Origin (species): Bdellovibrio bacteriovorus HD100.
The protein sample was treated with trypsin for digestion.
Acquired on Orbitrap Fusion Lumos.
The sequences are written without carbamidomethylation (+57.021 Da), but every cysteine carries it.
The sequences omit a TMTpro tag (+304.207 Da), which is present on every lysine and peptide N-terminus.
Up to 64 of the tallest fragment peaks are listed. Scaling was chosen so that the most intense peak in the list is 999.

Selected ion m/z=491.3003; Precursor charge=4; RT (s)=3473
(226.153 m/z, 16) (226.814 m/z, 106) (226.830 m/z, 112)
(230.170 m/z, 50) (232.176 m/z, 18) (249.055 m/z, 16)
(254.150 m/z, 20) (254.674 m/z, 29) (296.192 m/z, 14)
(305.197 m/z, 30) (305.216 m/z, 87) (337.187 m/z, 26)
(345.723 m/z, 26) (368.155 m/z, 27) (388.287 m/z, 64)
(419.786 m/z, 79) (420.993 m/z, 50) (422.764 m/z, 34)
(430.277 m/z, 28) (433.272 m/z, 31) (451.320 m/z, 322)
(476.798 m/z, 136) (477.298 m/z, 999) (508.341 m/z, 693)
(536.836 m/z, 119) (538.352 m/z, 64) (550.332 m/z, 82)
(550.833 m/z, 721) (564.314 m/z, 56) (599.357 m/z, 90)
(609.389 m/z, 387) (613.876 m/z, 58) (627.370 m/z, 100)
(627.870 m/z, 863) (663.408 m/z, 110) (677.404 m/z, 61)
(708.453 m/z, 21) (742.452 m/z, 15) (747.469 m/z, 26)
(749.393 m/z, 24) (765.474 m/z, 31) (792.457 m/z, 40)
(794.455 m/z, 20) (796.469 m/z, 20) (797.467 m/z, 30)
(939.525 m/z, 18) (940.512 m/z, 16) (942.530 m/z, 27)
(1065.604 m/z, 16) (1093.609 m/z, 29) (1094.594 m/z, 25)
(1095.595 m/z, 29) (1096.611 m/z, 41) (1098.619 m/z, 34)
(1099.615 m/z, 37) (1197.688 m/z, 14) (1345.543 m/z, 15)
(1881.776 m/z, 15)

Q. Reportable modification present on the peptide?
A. No modification to report.

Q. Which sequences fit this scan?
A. TKDFPGVTGK, 99%

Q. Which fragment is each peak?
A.
- b3++, 477.298
- b6++, 627.870
- b4++, 550.833
- y2, 508.341
- y3, 609.389
- y1, 451.320
- b5++, 599.357
- intact tag, 305.216
- b2++, 419.786
- b7++, 677.404
- KDFP internal, 792.457
- y6-H2O++, 422.764
- y5, 765.474
- y3++, 305.197
- y2++, 254.674
- y5-H2O, 747.469
- y4-H2O++, 345.723
- y4, 708.453
- PGV internal, 254.150
- y3-H2O++, 296.192

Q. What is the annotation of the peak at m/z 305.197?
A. The m/z 305.197 peak is y3++, meaning the last 3 residues (TGK), charge 2+.

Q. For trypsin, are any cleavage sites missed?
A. Yes: after K2 (1 in all).

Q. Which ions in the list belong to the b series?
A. b2, b3, b4, b5, b6 and b7.

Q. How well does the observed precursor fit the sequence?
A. Error -2.4 ppm vs. calculated m/z 491.3015.